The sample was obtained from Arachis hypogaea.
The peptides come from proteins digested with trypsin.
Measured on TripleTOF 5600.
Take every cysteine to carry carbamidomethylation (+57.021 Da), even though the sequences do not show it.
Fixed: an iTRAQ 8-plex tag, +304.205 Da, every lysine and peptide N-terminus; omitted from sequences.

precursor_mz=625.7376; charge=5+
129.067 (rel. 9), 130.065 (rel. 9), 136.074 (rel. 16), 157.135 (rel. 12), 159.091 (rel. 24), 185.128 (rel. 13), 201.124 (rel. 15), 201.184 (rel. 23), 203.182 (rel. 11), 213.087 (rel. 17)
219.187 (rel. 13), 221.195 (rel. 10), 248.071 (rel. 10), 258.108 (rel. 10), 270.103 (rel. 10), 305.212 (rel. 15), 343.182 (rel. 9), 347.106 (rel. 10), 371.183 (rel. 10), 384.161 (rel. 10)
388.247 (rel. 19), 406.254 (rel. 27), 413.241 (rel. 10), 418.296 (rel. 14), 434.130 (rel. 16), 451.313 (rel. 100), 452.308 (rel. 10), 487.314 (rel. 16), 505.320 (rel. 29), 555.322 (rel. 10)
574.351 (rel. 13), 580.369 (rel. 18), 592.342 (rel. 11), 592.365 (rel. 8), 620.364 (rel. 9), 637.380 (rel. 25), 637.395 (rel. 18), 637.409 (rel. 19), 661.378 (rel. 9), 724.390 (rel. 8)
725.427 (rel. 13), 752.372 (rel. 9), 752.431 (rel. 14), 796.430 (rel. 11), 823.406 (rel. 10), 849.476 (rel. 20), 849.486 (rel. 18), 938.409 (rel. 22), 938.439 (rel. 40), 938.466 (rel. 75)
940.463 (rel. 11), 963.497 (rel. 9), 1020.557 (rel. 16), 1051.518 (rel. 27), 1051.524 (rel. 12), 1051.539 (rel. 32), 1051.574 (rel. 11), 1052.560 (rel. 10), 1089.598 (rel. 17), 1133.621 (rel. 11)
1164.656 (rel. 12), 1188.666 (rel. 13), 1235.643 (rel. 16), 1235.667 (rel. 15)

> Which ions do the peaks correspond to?
451.313 (y1) | 637.395 (y2) | 752.431 (y3) | 849.476 (y4) | 1020.557 (y7) | 1133.621 (y8) | 406.254 (b1) | 505.320 (b2) | 592.365 (b3) | 938.466 (b6) | 1051.539 (b7) | 1235.667 (b9) | 620.364 (y2-NH3) | 487.314 (b2-H2O) | 574.351 (b3-H2O) | 258.108 (internal-GAE) | 413.241 (internal-ADIL) | 434.130 (internal-SCAD) | 159.091 (imm. W) | 305.212 (cleaved tag)

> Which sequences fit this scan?
TVSCADILALGAEISSVLGGGPDWK
Posterior probability: 99%
Next best: n/a

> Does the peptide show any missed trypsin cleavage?
Missed cleavages: none.

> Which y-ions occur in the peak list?
y1, y2, y3, y4, y7 and y8.